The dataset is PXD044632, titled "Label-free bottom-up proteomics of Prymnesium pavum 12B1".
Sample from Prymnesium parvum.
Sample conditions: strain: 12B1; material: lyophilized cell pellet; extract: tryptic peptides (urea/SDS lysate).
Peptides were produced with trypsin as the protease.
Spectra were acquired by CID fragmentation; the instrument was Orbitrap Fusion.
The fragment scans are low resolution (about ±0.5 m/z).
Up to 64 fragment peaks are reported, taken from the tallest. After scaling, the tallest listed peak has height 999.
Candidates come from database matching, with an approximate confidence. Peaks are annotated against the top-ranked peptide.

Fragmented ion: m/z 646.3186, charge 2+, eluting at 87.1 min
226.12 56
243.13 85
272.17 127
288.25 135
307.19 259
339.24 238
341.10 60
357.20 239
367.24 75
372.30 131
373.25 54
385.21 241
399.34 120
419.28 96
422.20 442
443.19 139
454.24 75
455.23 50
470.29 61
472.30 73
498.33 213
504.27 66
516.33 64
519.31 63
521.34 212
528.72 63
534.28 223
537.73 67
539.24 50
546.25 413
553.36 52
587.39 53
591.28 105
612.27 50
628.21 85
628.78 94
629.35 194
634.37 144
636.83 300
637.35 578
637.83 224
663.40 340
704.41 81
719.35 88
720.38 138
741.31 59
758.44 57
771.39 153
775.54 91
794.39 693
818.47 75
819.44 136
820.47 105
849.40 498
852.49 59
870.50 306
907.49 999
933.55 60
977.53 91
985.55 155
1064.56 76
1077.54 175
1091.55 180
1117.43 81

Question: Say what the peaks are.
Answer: b3 at 272.17; y2 at 307.19; a4 at 357.20; b4-H2O at 367.24; b4 at 385.21; y3 at 422.20; y7^2+ at 454.24; a5 at 470.29; b5 at 498.33; y4-NH3 at 504.27; y4 at 521.34; y9^2+ at 539.24; y5 at 634.37; parent-H2O^2+ at 637.35; b7 at 771.39; y6 at 794.39; b8-H2O at 852.49; b8 at 870.50; y7 at 907.49; b9 at 985.55; y9 at 1077.54

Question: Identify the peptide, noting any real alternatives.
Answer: VDGIIC(cam)LVDC(cam)K
Match confidence: 99%

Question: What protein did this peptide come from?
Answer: CobW C-terminal domain-containing protein (AB1Y20_000960, A0AB34KC63), residues 221 to 231.